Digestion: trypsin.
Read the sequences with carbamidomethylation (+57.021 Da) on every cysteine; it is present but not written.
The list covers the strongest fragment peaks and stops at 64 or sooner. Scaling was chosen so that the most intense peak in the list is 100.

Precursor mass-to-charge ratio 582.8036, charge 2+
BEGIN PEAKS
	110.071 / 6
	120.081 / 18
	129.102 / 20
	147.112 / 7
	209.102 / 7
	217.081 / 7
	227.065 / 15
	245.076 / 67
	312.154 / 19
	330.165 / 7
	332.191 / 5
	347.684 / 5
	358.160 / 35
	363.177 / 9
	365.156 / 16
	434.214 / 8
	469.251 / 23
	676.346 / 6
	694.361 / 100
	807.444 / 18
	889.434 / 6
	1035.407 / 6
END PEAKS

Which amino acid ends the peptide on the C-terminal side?
K = lysine.

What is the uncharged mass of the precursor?
With 1.00728 as the proton mass, (m/z − 1.00728) × 2 = 1163.593 Da.

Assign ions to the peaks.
[(147.112, "y1"), (332.191, "y3"), (469.251, "y4"), (694.361, "y6"), (347.684, "y6^2+"), (807.444, "y7"), (245.076, "b2"), (358.160, "b3"), (129.102, "y1-H2O"), (227.065, "b2-H2O"), (217.081, "a2"), (330.165, "a3"), (209.102, "int(HA)"), (363.177, "int(PQH)"), (434.214, "int(PQHA)"), (110.071, "H immonium")]

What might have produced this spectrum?
EDIIPQHANK (secure)